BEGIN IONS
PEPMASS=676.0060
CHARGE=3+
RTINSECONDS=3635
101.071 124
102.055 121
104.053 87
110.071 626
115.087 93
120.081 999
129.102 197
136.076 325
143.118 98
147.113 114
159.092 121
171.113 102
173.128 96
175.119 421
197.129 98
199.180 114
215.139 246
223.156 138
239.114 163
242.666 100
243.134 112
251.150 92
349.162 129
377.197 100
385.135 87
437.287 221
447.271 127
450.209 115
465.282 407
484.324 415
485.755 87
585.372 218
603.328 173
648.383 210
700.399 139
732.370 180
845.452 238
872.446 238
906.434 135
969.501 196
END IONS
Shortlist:
1. GVPHGELSEFQLEWLER	90%
Modified residues: none
Molecular formula: C92H136N24O28
Precursor mass error: +0.3 ppm
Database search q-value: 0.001
Termini: one end was not made by the enzyme
Order taken from the database: G1-E9, F10-Q11, W14-E16
Interpreted peaks: 175.12: y1 +R; 603.33: y4 +WLE; 732.37: y5 +E; 845.45: y6 +L; 906.43: b9; 129.10: a2; 101.07: imm(Q); 102.06: imm(E); 110.07: imm(H); 120.08: imm(F); 159.09: imm(W)

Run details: The proteins were cleaved with trypsin. Fragmentation was done with HCD.